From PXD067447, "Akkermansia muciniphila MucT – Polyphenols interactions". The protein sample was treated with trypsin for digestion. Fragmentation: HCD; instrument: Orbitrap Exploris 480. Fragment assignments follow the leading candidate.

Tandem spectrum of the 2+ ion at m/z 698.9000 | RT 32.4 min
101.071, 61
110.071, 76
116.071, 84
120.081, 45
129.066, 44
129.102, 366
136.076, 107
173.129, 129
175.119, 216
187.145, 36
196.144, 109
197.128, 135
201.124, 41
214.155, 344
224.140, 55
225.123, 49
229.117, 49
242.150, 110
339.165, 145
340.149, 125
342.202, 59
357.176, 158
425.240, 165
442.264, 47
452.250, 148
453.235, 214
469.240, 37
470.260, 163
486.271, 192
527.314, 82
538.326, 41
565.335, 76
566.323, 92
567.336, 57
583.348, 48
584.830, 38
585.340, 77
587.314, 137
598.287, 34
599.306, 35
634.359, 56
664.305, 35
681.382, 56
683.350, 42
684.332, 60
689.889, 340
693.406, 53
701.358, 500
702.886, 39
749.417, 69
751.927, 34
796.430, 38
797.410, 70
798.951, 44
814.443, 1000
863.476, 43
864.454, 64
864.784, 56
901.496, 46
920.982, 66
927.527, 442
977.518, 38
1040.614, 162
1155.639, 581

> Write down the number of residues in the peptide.
Number of residues: 12.

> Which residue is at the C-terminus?
Arginine [R].

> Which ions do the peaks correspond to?
175.119,y1
486.271,y4
587.314,y5
701.358,y6
814.443,y7
927.527,y8
1040.614,y9
1155.639,y10
242.150,b2
357.176,b3
470.260,b4
583.348,b5
469.240,y4-NH3
683.350,y6-H2O
684.332,y6-NH3
796.430,y7-H2O
797.410,y7-NH3
224.140,b2-H2O
225.123,b2-NH3
339.165,b3-H2O
340.149,b3-NH3
452.250,b4-H2O
453.235,b4-NH3
565.335,b5-H2O
566.323,b5-NH3
101.071,a1
214.155,a2
442.264,a4
689.889,precursor-H2O++
197.128,int PV
201.124,int ID-CO
229.117,int ID
342.202,int IDL

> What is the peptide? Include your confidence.
1. QIDLIINTPVDR [90%]